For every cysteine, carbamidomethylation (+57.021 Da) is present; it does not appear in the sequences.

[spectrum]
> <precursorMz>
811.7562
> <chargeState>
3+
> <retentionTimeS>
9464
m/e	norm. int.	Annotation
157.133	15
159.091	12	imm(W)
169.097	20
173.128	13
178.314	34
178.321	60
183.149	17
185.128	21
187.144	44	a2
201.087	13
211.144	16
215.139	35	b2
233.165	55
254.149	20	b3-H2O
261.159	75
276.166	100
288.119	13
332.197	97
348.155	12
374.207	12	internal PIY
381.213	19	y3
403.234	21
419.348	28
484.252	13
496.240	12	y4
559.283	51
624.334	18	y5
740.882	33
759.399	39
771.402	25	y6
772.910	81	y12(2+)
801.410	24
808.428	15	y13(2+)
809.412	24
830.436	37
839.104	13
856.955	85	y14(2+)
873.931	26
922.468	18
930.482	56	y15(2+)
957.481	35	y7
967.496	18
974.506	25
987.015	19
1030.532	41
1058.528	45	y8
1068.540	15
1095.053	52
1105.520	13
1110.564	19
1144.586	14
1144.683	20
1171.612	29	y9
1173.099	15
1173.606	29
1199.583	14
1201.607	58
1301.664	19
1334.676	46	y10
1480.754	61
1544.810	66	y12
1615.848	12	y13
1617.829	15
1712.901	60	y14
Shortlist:
1. LTGSGASFPAPIYLTWFKDFSK	99%
Modifications: none
Chemical formula: C118H169N25O31
Theoretical neutral mass: 2432.2416 Da
Mass error: +2.1 ppm
Intensity explained: 35%
Bond coverage: 13 of 21
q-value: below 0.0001
Precursor neutral mass: 2432.247 Da
Order not fixed by the main ion series: L1-T2, G3-S7, P11-I12, F20-K22
Apparently also in the isolation window: IFALAESLGGVESLIEHPAIMTHASIPADTR [z=4] - 261.159 (b2); 276.166 (y2); 332.197 (b3); 559.283 (y5); 759.399 (y7); 830.436 (y8); 967.496 (y9); 1068.540 (y10); 1199.583 (y11); 1480.754 (y14)

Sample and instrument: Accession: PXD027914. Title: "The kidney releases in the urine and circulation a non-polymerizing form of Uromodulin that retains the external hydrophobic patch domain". Proteins were cut into peptides with trypsin. Fragmentation was carried out by HCD.